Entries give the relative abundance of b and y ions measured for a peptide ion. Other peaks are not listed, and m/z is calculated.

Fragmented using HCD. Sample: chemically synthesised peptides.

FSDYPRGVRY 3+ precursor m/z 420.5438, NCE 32
• 182.081 86 [y1]
• 235.108 41 [b2]
• 338.182 18 [y2]
• 374.217 475 [y6++]
• 437.251 14 [y3]
• 455.748 746 [y7++]
• 494.272 49 [y4]
• 513.262 217 [y8++]
• 556.778 1000 [y9++]

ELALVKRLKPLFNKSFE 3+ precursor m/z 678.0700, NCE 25
• 148.060 149 [y1]
• 243.134 173 [b2]
• 295.129 271 [y2]
• 314.171 164 [b3]
• 382.161 39 [y3]
• 427.255 56 [b4]
• 491.256 420 [y8++]
• 510.256 28 [y4]
• 526.353 1000 [b9++]
• 555.303 46 [y9++]
• 574.879 44 [b10++]
• 624.299 53 [y5]
• 631.421 107 [b11++]
• 689.896 64 [y11++]
• 704.956 91 [b12++]
• 753.943 196 [y12++]
• 761.977 36 [b13++]
• 771.367 82 [y6]
• 803.477 247 [y13++]
• 826.025 203 [b14++]
• 860.019 208 [y14++]
• 869.541 168 [b15++]
• 884.451 24 [y7]
• 895.538 492 [y15++]
• 943.075 55 [b16++]
• 952.080 23 [y16++]
• 981.504 452 [y8]
• 1051.699 137 [b9]

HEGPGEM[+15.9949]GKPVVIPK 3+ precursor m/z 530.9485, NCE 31
• 147.113 240 [y1]
• 244.166 1000 [y2]
• 267.109 287 [b2]
• 324.130 44 [b3]
• 326.723 67 [y6++]
• 357.250 62 [y3]
• 478.204 48 [b5]
• 568.264 125 [b11++]
• 607.247 125 [b6]
• 617.798 254 [b12++]
• 652.439 253 [y6]
• 662.868 202 [y13++]
• 674.340 298 [b13++]
• 727.390 71 [y14++]
• 754.282 62 [b7]
• 811.304 68 [b8]
• 939.399 67 [b9]

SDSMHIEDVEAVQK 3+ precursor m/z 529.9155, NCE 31
• 147.113 860 [y1]
• 203.066 75 [b2]
• 275.171 578 [y2]
• 374.240 309 [y3]
• 445.277 681 [y4]
• 458.179 270 [b8++]
• 572.235 121 [b10++]
• 574.320 1000 [y5]
• 584.304 706 [y10++]
• 671.282 120 [b6]
• 673.388 213 [y6]
• 788.415 505 [y7]
• 915.351 399 [b8]
• 917.457 501 [y8]

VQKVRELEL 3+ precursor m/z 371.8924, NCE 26
• 132.102 1000 [y1]
• 228.134 567 [b2]
• 261.145 16 [y2]
• 306.203 23 [b5++]
• 356.229 37 [b3]
• 370.724 249 [b6++]
• 427.266 291 [b7++]
• 443.771 88 [y7++]
• 455.298 30 [b4]
• 491.788 543 [b8++]
• 507.801 56 [y8++]
• 659.372 28 [y5]
• 740.441 112 [b6]
• 758.441 63 [y6]
• 853.525 59 [b7]

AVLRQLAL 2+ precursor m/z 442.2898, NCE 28
• 132.102 549 [y1]
• 171.113 270 [b2]
• 203.139 366 [y2]
• 284.197 25 [b3]
• 284.682 88 [b5++]
• 341.224 117 [b6++]
• 376.742 16 [b7++]
• 440.298 90 [b4]
• 568.357 389 [b5]
• 600.383 199 [y5]
• 681.441 910 [b6]
• 713.467 1000 [y6]
• 752.478 894 [b7]
• 812.535 30 [y7]

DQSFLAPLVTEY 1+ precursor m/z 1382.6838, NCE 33
• 182.081 18 [y1]
• 244.093 308 [b2]
• 311.124 110 [y2]
• 331.125 226 [b3]
• 412.171 188 [y3]
• 478.193 176 [b4]
• 511.240 137 [y4]
• 591.277 252 [b5]
• 624.324 33 [y5]
• 662.314 281 [b6]
• 721.377 1000 [y6]
• 759.367 70 [b7]
• 792.414 162 [y7]
• 872.451 74 [b8]
• 971.520 44 [b9]
• 1072.567 7 [b10]

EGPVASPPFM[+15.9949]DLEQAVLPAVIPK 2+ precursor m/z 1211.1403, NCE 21
• 147.113 5 [y1]
• 244.166 228 [y2]
• 357.250 157 [y3]
• 383.193 25 [b4]
• 454.230 115 [b5]
• 456.318 21 [y4]
• 527.355 11 [y5]
• 541.262 294 [b6]
• 624.408 475 [y6]
• 638.314 24 [b7]
• 737.492 193 [y7]
• 836.560 33 [y8]
• 882.436 12 [b9]
• 892.487 12 [y16++]
• 907.598 29 [y9]
• 941.013 1000 [y17++]
• 984.529 247 [y18++]
• 1020.048 79 [y19++]
• 1029.471 19 [b10]
• 1035.656 23 [y10]
• 1118.108 71 [y21++]
• 1146.619 6 [y22++]
• 1164.699 15 [y11]
• 1277.783 12 [y12]
• 1386.625 10 [b13]
• 1392.810 22 [y13]
• 1514.683 5 [b14]
• 1539.845 7 [y14]
• 1585.720 10 [b15]
• 1684.789 48 [b16]
• 1783.966 23 [y16]
• 1797.873 103 [b17]
• 1881.019 142 [y17]
• 1968.051 40 [y18]